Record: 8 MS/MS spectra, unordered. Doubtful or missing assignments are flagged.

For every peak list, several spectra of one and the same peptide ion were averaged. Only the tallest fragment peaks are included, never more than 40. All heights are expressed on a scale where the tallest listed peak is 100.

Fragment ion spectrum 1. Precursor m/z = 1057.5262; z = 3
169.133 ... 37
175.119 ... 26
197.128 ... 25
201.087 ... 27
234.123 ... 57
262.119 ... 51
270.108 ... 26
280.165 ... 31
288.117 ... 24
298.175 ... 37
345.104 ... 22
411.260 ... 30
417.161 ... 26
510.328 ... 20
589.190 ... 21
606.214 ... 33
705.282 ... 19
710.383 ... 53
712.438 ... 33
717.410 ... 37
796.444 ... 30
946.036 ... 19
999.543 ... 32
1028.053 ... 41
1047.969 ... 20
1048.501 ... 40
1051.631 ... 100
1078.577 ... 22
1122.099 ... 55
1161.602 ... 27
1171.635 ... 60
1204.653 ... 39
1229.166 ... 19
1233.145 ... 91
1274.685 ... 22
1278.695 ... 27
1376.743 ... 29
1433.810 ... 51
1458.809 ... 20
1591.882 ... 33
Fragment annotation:
1051.631  y9
1233.145  y23++
234.123  a2
262.119  b2
1433.810  y13
1204.653  y22++
298.175  int TPV
169.133  int PV-CO
717.410  y13++
712.438  y6
1591.882  y15
280.165  int TPV-H2O
796.444  y15++
175.119  y1
197.128  int PV
589.190  b5-H2O
946.036  y18++
Interpretation: NFN[Deamidated]DDVGPYEQSLVGTPVADPNKPLEVVR
Estimated confidence: 0.85
Other candidates: N[Deamidated]FNDDVGPYEQSLVGTPVADPNKPLEVVR - 0.05
These differ only in where the modification sits.
Chemical formula: C140H216N36O48

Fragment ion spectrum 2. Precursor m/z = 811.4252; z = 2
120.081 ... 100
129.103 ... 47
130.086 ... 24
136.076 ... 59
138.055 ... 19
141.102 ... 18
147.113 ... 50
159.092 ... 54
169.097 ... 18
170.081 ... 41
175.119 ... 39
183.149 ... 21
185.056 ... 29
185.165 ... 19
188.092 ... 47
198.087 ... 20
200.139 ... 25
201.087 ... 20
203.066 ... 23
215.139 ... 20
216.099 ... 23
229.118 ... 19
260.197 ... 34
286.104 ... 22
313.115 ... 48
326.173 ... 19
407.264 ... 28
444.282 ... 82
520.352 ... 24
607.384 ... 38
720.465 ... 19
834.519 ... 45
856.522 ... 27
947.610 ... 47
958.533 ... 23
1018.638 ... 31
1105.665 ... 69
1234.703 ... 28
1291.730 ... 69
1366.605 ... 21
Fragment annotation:
120.081  F immonium
1105.665  y10
1291.730  y12
147.113  y1
313.115  b3-H2O
129.103  y1-H2O
947.610  y8
834.519  y7
607.384  y5
260.197  y2
1018.638  y9
185.056  b2-H2O
1234.703  y11
407.264  y3
130.086  y1-NH3
520.352  y4
216.099  int SQ
203.066  b2
198.087  int SQ-H2O
720.465  y6
Interpretation: N[Deamidated]SQGESALNLSLFLK
Estimated confidence: 0.99
Chemical formula: C71H116N18O25

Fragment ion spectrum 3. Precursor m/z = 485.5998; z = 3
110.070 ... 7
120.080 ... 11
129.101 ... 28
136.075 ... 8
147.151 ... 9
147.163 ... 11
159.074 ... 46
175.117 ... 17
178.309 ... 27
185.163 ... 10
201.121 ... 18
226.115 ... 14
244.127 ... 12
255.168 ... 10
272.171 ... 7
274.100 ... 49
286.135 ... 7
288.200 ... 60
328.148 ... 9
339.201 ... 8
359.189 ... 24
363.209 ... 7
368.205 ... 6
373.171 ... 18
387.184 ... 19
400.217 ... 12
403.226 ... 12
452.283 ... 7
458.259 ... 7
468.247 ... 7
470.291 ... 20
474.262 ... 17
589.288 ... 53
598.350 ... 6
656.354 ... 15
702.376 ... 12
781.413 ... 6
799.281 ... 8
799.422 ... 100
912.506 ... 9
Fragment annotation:
799.422  y7
288.200  y2
589.288  y5
159.074  a2
470.291  int LDKI
175.117  y1
474.262  y4
656.354  b6
400.217  y7++
244.127  int DK
403.226  y3
702.376  y6
912.506  y8
781.413  y7-H2O
368.205  b7-H2O++
Interpretation: N[Deamidated]ALDKIPLDADLR
Estimated confidence: 0.99
Chemical formula: C63H107N17O22

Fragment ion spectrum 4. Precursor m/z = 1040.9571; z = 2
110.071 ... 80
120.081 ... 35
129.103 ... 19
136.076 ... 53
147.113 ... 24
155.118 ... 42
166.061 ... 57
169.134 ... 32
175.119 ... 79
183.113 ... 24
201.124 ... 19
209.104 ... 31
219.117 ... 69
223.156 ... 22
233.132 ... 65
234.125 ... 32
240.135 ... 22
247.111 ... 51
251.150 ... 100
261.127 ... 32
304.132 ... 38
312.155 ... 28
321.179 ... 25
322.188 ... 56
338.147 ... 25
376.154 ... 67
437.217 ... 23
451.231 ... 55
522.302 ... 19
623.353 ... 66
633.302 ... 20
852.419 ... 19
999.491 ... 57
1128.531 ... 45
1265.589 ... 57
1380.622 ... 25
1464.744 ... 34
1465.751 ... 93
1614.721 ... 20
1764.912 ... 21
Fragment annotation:
110.071  H immonium
175.119  y1
219.117  a2
623.353  y5
999.491  y8
1265.589  y10
136.076  Y immonium
247.111  b2
1128.531  y9
304.132  b3
120.081  F immonium
1380.622  y11
183.113  b2-CH4SO
240.135  b3-CH4SO
633.302  y10++
1614.721  y13
852.419  y7
522.302  y4
201.124  int TV
Interpretation: M[Oxidation]VGYSFDHEFNDTFTVR
Estimated confidence: 0.99
Chemical formula: C93H129N23O30S

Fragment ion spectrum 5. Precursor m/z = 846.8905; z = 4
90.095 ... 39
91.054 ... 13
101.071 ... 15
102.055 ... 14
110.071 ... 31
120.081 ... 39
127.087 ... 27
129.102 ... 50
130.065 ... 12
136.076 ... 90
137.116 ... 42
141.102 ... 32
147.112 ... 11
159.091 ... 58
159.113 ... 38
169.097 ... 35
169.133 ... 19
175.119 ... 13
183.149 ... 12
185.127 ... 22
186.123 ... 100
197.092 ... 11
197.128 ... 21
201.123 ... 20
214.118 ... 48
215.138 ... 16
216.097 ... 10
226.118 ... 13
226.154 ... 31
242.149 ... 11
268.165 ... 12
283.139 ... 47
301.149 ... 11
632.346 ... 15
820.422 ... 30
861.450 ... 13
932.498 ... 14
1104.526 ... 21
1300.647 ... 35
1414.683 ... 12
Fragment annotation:
186.123  a2
136.076  Y immonium
159.091  W immonium
129.102  y1-H2O
214.118  b2
283.139  b3-H2O
1300.647  y13
226.154  int PK
820.422  y16++
1104.526  y11
197.128  int PV
169.133  int PV-CO
102.055  E immonium
1414.683  y14
268.165  int PVA
147.112  y1
301.149  b3
197.092  b2-NH3
Interpretation: NVSVYDGGWYEWSSDPKNPVATGERGPDSSK
Estimated confidence: 0.60

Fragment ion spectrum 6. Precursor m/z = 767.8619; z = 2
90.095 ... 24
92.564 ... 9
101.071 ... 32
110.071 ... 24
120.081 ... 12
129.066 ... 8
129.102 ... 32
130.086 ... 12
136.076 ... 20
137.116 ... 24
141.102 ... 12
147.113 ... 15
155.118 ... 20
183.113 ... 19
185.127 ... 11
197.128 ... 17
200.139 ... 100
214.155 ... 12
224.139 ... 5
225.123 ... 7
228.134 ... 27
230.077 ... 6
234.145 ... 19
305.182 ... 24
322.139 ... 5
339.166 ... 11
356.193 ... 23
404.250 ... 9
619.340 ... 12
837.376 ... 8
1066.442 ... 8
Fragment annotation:
200.139  a2
129.102  y1-H2O
101.071  Q immonium
228.134  b2
305.182  y3
356.193  b3
234.145  y2
147.113  y1
130.086  y1-NH3
619.340  y6
339.166  b3-NH3
404.250  y4
1066.442  y10
837.376  y8
230.077  int ND
Interpretation: NIQLNDCDTNVASK
Estimated confidence: 0.99
Chemical formula: C61H103N19O25S

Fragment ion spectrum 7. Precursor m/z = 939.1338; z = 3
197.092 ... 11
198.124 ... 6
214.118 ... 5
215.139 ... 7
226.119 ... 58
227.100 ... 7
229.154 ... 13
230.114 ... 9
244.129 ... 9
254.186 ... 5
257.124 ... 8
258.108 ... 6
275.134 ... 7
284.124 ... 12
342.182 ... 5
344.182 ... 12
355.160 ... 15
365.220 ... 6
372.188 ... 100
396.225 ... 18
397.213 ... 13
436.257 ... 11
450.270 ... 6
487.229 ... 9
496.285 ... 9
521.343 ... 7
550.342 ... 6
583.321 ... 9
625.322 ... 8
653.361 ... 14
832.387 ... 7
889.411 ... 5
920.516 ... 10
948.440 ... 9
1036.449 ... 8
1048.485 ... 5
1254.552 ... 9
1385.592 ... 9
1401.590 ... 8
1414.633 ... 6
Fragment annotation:
372.188  y3
226.119  int PQ
396.225  int PALN
355.160  y3-NH3
653.361  y6
436.257  int PAVPA
920.516  y9
1254.552  b11
257.124  y2-H2O
1036.449  b9
1401.590  b12
275.134  y2
832.387  b7
198.124  int PQ-CO
365.220  int PAVP
258.108  y2-NH3
342.182  b3
889.411  b8
214.118  int NV
Interpretation: MPLEDFVGM[Oxidation]FAM[Oxidation]PALNVPAVPAIPQQ
Estimated confidence: 0.90
Chemical formula: C128H199N29O36S3

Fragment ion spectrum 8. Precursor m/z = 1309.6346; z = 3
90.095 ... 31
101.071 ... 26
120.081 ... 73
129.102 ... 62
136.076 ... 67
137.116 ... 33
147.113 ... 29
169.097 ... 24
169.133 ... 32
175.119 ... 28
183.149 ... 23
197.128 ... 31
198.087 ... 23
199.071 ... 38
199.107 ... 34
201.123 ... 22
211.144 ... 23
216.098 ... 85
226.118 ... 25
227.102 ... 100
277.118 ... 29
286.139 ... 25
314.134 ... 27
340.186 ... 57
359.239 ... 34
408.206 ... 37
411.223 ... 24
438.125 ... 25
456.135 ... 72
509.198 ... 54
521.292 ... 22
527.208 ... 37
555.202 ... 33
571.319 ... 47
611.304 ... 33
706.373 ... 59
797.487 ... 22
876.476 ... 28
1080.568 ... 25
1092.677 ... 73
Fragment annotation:
216.098  b2
120.081  F immonium
136.076  Y immonium
129.102  y1-H2O
340.186  int PEI
199.071  b2-NH3
611.304  int PEIAEA
147.113  y1
314.134  int SPE
286.139  int TSP
411.223  int PEIA
198.087  b2-H2O
Interpretation: NTSPEIAEAIFEVAGYDEKMAEKIWEEGSDEVLVK
Estimated confidence: 0.60

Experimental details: The specimen is from Escherichia coli. Acquired with HCD fragmentation.